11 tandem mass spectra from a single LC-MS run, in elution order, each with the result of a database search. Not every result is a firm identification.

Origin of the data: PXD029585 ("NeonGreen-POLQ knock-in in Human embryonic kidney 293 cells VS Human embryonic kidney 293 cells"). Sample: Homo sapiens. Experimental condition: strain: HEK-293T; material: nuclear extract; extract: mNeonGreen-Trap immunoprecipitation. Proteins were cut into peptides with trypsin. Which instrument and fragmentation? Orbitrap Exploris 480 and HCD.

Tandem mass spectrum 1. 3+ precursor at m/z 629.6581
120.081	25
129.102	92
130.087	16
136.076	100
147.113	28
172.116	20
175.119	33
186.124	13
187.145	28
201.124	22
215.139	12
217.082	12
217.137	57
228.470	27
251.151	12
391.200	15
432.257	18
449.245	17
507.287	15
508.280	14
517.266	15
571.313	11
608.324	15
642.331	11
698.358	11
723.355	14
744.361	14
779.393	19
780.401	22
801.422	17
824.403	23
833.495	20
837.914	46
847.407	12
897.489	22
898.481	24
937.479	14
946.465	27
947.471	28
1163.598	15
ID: IPCKSPPPELTDTATSTK with an M+1 precursor - 90%
Elemental formula: C81H136N20O29S | Calculated monoisotopic mass: 1884.9503 Da | Order not shown by the fragments: I1-E9, T13-T17
Matched peaks: y1 +K (147.113), y6 (608.324), y7 +D (723.355), y8 +T (824.403), y9 +L (937.479), b11 (1163.598), y1-H2O (129.102), y1-NH3 (130.087)

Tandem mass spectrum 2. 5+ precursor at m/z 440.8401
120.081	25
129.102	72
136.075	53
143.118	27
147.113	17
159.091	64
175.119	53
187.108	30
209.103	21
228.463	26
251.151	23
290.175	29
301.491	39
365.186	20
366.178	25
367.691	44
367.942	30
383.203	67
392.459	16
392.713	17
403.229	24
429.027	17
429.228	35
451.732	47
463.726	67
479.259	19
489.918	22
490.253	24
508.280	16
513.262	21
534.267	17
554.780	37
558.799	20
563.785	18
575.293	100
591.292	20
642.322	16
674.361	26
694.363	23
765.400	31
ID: unknown

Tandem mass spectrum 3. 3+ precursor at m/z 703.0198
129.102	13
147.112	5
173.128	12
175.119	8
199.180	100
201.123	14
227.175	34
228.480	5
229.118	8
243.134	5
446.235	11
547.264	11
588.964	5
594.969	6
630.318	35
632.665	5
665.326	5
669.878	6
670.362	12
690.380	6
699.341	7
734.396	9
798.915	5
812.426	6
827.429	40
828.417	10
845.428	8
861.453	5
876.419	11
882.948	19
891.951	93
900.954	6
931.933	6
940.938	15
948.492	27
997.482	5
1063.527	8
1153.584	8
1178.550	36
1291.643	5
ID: LLEGEEERLKLS[+79.9663]PSPSSR - 98%
Elemental formula: C86H148N25O34P | Calculated monoisotopic mass: 2106.0358 Da | Order not shown by the fragments: G4-S12, P13-S14, P15-S17
Matched peaks: y1 +R (175.119), y4 +PSS (446.235), y6 +PS (630.318), y15(2+) (876.419), y16(2+) +E (940.938), y17(2+) +L (997.482), y17(3+) (665.326), b2 +LL (227.175), y7-H3PO4 (699.341), y8-H3PO4 (812.426), y12-H3PO4(2+) (669.878), y13-H3PO4(2+) (734.396), y14-H3PO4(2+) (798.915), y15-H3PO4(2+) (827.429), y16-H3PO4(2+) (891.951), y16-H2O(2+) (931.933), y17-H3PO4(2+) (948.492), b12-H3PO4(2+) (690.380), a2 (199.180), parent-H3PO4(3+) (670.362), int(LE) (243.134)

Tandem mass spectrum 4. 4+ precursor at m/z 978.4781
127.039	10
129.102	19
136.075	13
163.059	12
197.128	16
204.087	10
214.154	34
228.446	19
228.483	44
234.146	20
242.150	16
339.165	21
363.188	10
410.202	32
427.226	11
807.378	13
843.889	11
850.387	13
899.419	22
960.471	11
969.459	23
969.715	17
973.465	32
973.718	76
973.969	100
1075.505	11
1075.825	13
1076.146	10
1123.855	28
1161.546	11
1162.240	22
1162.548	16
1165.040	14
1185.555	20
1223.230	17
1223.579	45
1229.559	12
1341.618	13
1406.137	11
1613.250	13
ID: QLNAIESTKIESHETANLQDDRNSQSSSVSYLESK with an M+2 precursor - 90%
Elemental formula: C161H262N48O65 | Calculated monoisotopic mass: 3907.8672 Da | Order not shown by the fragments: Q1-L2, N3-A4, E6-I10, S12-H13, T15-D20, D21-L32, S34-K35
Matched peaks: y2 +SK (234.146), y3 +E (363.188), y15(2+) (843.889), y21(2+) (1165.040), y22(2+) +E (1229.559), y24(2+) +SH (1341.618), y25(2+) +E (1406.137), y30(3+) (1123.855), y31(3+) +I (1161.546), y33(3+) +NA (1223.230), b2 +QL (242.150), b4 +NA (427.226), y1-H2O (129.102), b3-NH3 (339.165), b4-NH3 (410.202), a2 (214.154), parent-H2O(4+) (973.465), parent-NH3(4+) (973.718), imm(Y) (136.075), parent-NH3(4+) 13C (973.969)

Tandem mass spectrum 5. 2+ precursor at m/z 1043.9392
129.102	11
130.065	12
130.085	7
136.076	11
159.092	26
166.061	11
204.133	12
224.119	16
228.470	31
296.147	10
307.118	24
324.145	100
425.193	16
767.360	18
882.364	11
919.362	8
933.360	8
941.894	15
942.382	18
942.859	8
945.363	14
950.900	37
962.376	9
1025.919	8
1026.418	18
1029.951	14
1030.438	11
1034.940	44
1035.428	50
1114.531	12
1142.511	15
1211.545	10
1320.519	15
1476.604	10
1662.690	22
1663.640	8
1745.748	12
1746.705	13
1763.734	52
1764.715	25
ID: WHTGERPFMCTW[+15.9949]S[-18.0106]YCGK - 25%; else WHTGERPFM[+15.9949]CT[-18.0106]WSYCGK - 5%; else WHTGERPFM[+15.9949]CTWS[-18.0106]YCGK - 5%
Too few site-determining ions to place the modification firmly.
Matched peaks (top candidate): y2 +GK (204.133), y8 (945.363), y11 +PFM (1320.519), y12 +R (1476.604), y14 +GE (1662.690), y15 +T (1763.734), y15(2+) (882.364), y16(2+) +H (950.900), b2 +WH (324.145), b3 +T (425.193), b6 +GER (767.360), b9 +PFM (1142.511), b15(2+) (942.382), y1-H2O (129.102), y1-NH3 (130.085), y15-H2O (1745.748), y15-NH3 (1746.705), y16-H2O(2+) (941.894), b15-H2O(2+) (933.360), b16-NH3(2+) (962.376), a2 (296.147), a9 (1114.531), parent-H2O(2+) (1034.940), parent-NH3(2+) (1035.428), imm(Y) (136.076), imm(W) (159.092)

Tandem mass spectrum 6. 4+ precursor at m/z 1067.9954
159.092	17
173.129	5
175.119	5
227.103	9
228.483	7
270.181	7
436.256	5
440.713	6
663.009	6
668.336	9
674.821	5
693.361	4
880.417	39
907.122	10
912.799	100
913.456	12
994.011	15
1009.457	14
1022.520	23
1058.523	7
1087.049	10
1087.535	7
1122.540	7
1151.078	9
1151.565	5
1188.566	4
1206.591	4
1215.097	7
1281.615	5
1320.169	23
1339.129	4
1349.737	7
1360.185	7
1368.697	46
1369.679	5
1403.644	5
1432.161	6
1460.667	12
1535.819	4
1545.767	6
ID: SLPERFQAEPYGLEDDTRSLAADDEGGPELEPDYGTATR with an M+1 precursor - 90%
Elemental formula: C182H275N49O70 | Calculated monoisotopic mass: 4266.9465 Da | Order not shown by the fragments: S1-E9, P10-A21, A22-D23, P28-E29, P32-D33, Y34-T38
Matched peaks: y1 +R (175.119), y6 (668.336), y8 +PD (880.417), y8(2+) (440.713), y9 +E (1009.457), y10 +L (1122.540), y12(2+) +PE (674.821), b9 (1058.523), b21(2+) (1188.566), b23(2+) +AD (1281.615), b24(2+) +D (1339.129), b25(2+) +E (1403.644), b26(2+) +G (1432.161), b27(2+) +G (1460.667), b22-H2O(2+) (1215.097), a2 (173.129), a3 (270.181)

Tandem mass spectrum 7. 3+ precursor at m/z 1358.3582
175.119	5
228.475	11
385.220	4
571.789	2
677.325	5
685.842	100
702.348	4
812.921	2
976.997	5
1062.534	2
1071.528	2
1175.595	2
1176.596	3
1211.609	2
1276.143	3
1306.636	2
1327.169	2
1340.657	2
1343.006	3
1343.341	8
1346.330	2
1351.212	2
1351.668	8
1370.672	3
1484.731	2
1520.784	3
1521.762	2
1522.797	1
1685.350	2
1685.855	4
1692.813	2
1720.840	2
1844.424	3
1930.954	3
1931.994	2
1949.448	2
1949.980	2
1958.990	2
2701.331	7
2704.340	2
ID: RVETSEHFRIDGPVISESTPIAETIMASSNESLVVNR with an M+2 precursor - 90%
Elemental formula: C173H284N50O61S | Calculated monoisotopic mass: 4070.0379 Da | Order not shown by the fragments: R1-E3, T4-E6, H7-R9, I10-D11, G12-E17, S18-T19, P20-I21, T24-I25, A27-E31, S32-N36
Matched peaks: y1 +R (175.119), y11 (1175.595), y12 +M (1306.636), y14 +TI (1520.784), y16 +AE (1720.840), y18 +PI (1930.954), y26 (2701.331), y26(2+) (1351.212), y31(2+) (1685.350), b3 +RVE (385.220), b6 +TSE (702.348), b9(2+) +HFR (571.789), b11 +ID (1370.672), b11(2+) (685.842), b17(2+) (976.997), b22(2+) (1211.609), b23(2+) +E (1276.143), b31(2+) (1692.813), y36-NH3(2+) (1949.448), b11-NH3(2+) (677.325), b19-NH3(2+) (1062.534), parent-H2O(3+) (1351.668), y11 13C (1176.596), y31(2+) 13C (1685.855)

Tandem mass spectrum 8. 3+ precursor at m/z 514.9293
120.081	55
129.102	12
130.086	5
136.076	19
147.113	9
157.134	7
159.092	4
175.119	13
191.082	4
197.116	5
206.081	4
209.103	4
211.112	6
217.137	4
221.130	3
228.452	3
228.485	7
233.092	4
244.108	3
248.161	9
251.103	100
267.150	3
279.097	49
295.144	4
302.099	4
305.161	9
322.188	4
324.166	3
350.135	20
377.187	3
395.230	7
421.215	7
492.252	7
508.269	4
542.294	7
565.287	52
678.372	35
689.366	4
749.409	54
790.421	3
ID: PSVHAFNTFFFTK - 98%
Elemental formula: C76H103N17O18 | Calculated monoisotopic mass: 1541.7667 Da | Order not shown by the fragments: P1-H4, F6-N7
Matched peaks: y1 +K (147.113), y2 +T (248.161), y3 +F (395.230), y4 +F (542.294), y5 +F (689.366), y6 +T (790.421), b4 (421.215), b4(2+) (211.112), b5 +A (492.252), b7(2+) +FN (377.187), y1-H2O (129.102), y1-NH3 (130.086), int(SVH) (324.166), imm(F) (120.081)

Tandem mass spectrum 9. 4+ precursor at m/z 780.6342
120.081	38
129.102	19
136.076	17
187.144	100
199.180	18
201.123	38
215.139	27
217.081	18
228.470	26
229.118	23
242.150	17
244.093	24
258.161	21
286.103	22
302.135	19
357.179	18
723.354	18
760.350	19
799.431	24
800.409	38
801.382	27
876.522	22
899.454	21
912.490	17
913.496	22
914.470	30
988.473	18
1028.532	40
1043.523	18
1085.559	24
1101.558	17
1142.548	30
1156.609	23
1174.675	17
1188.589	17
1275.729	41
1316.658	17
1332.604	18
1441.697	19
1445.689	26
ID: TIQNGRELFESSLCGDLLNEVQASEHTK with an M+1 precursor - 60%
Matched peaks: y8 (899.454), y10 +NE (1142.548), b2 +TI (215.139), b8 (912.490), b10 +FE (1188.589), y1-H2O (129.102), a2 (187.144), imm(F) (120.081), b8 13C (913.496)

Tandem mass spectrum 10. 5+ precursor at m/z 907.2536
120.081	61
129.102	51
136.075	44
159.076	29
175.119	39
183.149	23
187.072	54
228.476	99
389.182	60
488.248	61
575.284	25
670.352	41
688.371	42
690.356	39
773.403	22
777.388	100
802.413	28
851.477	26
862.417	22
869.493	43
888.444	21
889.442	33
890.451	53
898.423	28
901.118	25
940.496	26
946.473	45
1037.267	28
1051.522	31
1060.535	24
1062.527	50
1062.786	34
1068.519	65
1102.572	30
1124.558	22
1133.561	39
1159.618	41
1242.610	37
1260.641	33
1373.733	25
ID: GEVTFEDVKQVFGQTTIHQHIPFNWDSEFVQLHFGKER with an M+2 precursor - 60%
Matched peaks: y1 +R (175.119), y6 (773.403), y14(2+) (889.442), y15(2+) +N (946.473), y17(2+) +PF (1068.519), b2 +GE (187.072), b10 (1133.561), b12(2+) +VF (690.356), a2 (159.076), imm(F) (120.081)

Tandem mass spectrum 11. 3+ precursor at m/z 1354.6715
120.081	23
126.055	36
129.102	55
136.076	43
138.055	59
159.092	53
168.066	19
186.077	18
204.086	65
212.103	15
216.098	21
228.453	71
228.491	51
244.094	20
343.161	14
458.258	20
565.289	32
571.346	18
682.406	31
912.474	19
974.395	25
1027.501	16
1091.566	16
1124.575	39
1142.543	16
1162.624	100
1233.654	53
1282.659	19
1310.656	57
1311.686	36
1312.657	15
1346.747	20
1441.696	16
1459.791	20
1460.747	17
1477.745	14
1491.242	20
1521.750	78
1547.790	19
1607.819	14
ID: RVLPCIPSEEWPNPPTLQEAGLSHTEVLFVQDLTDE with an M+2 precursor - 55%; else RVLPCIPSEEWPNPPTLQEAGLSHTEVLFVQ[+0.9840]DLTDE with an M+1 precursor - 5%
The 1 Da shift has two readings: isotope or deamidation.
Matched peaks (top candidate): b6 (682.406), b10 (1124.575), b11 +W (1310.656), b13 +PN (1521.750), b26(2+) (1441.696), b27(2+) +V (1491.242), b28(2+) +L (1547.790), a11 (1282.659), int(VQD) (343.161), imm(W) (159.092)